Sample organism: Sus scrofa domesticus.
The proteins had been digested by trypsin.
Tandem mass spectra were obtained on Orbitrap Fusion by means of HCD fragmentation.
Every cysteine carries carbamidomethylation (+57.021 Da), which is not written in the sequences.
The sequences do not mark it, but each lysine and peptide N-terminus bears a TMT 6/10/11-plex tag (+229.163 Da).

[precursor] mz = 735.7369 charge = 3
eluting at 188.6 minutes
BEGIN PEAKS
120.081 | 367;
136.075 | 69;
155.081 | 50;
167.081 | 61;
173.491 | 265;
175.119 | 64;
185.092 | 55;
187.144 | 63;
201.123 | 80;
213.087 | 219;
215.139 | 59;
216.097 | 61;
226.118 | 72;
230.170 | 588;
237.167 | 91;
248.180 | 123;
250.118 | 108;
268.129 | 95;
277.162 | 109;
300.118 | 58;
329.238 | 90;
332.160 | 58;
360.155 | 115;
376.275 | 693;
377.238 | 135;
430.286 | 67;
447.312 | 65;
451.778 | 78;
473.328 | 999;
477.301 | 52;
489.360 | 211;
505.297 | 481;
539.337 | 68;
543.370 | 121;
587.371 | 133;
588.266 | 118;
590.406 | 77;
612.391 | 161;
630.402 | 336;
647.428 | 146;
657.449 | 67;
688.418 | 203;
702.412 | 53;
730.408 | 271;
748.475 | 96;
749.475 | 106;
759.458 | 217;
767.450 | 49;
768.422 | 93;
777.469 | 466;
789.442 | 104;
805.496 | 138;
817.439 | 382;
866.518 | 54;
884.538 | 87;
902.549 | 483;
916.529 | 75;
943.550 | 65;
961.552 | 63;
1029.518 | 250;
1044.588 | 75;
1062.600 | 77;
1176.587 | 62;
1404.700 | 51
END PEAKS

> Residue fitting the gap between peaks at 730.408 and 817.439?
The step is 87.031; serine (S) has residue mass 87.032 and matches it.

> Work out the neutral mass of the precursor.
2204.189 Da, where the mass equals 3 times (m/z − 1.00728).

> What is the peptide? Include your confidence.
FQPQSPDFLDITNPK
Probability correct: 0.99

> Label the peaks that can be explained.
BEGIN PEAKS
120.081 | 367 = imm(F);
136.075 | 69 = none;
155.081 | 50 = none;
167.081 | 61 = internal SP-H2O;
173.491 | 265 = none;
175.119 | 64 = none;
185.092 | 55 = internal SP;
187.144 | 63 = internal IT-CO;
201.123 | 80 = none;
213.087 | 219 = internal PD;
215.139 | 59 = internal IT;
216.097 | 61 = internal QS;
226.118 | 72 = internal QP;
230.170 | 588 = cleaved tag;
237.167 | 91 = y(2)^2;
248.180 | 123 = none;
250.118 | 108 = none;
268.129 | 95 = none;
277.162 | 109 = none;
300.118 | 58 = internal SPD;
329.238 | 90 = none;
332.160 | 58 = none;
360.155 | 115 = internal PDF;
376.275 | 693 = y(1);
377.238 | 135 = b(1);
430.286 | 67 = none;
447.312 | 65 = none;
451.778 | 78 = none;
473.328 | 999 = y(2);
477.301 | 52 = a(2);
489.360 | 211 = none;
505.297 | 481 = b(2);
539.337 | 68 = none;
543.370 | 121 = none;
587.371 | 133 = y(3);
588.266 | 118 = internal PDFLD;
590.406 | 77 = none;
612.391 | 161 = none;
630.402 | 336 = none;
647.428 | 146 = none;
657.449 | 67 = none;
688.418 | 203 = y(4);
702.412 | 53 = a(4);
730.408 | 271 = b(4);
748.475 | 96 = none;
749.475 | 106 = none;
759.458 | 217 = none;
767.450 | 49 = none;
768.422 | 93 = none;
777.469 | 466 = none;
789.442 | 104 = a(5);
805.496 | 138 = none;
817.439 | 382 = b(5);
866.518 | 54 = none;
884.538 | 87 = none;
902.549 | 483 = none;
916.529 | 75 = y(6);
943.550 | 65 = none;
961.552 | 63 = none;
1029.518 | 250 = b(7);
1044.588 | 75 = none;
1062.600 | 77 = none;
1176.587 | 62 = b(8);
1404.700 | 51 = b(10)
END PEAKS
Further peaks fit a co-eluting peptide: VTLSFPSTLQPGTGTLK/3 at m/z 735.77, with 430.286 = b(2), 489.360 = y(2), 543.370 = b(3), 590.406 = y(3), 630.402 = b(4), 647.428 = y(4), 748.475 = y(5), 777.469 = b(5), 805.496 = y(6), 902.549 = y(7), 961.552 = b(7), 1062.600 = b(8)